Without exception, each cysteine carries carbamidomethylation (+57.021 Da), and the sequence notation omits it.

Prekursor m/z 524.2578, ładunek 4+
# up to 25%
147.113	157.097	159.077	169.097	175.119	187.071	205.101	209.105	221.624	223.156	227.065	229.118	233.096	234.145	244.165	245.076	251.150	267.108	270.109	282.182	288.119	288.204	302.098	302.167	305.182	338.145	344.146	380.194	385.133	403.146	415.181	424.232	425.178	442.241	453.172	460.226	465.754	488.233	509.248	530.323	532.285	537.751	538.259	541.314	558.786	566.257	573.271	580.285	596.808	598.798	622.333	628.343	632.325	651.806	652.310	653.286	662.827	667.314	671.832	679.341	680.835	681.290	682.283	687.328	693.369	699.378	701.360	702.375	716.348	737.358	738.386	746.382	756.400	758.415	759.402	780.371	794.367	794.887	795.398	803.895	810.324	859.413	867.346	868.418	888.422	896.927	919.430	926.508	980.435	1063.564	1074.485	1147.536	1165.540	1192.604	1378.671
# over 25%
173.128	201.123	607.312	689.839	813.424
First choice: TVTGEDIDAEHLGGASVHASK
How sure: confident, 99%
Modified residues: none
Monoisotopic mass: 2093.0025 Da
Matched intensity: 65%
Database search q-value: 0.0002
Protein's organism: Segatella baroniae
Measured neutral mass: 2093.002 Da
Order taken from the database: T1-V2
Annotation:
mz,ion
173.128,a2
813.424,y9
689.839,y14++
201.123,b2
159.077,TG internal
926.508,y10
803.895,y16++
442.241,y4
532.285,y11++
746.382,y15++
896.927,y18++
305.182,y3
403.146,TGED internal
302.098,GED internal
632.325,y13++
187.071,GE internal
1063.564,y11
453.172,DAEH internal
756.400,y8
234.145,y2
868.418,y17++
628.343,y6
288.119,TGE internal
209.105,HA internal
338.145,AEH internal
147.113,y1
251.150,HL internal
859.413,y17-H2O++
245.076,ED internal
344.146,DID internal
267.108,EH internal
680.835,y14-H2O++
424.232,y4-H2O
229.118,DI internal
1192.604,y12
270.109,TGE-H2O internal
596.808,y12++
227.065,ED-H2O internal
541.314,y5
699.378,y7
488.233,b5
716.348,b7
460.226,y14+++
1378.671,y14
415.181,GEDI internal
221.624,y4++
794.887,y16-H2O++
223.156,HL-CO internal
738.386,y8-H2O
380.194,EHL internal

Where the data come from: The analysed material came from Segatella baroniae B14. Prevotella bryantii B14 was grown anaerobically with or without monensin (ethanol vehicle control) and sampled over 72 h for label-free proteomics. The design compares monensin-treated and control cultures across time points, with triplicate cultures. The sample: strain: B14; material: cells; medium: M2-B. Protein digestion was performed with trypsin. Fragmentation by HCD; spectra measured on Q Exactive HF.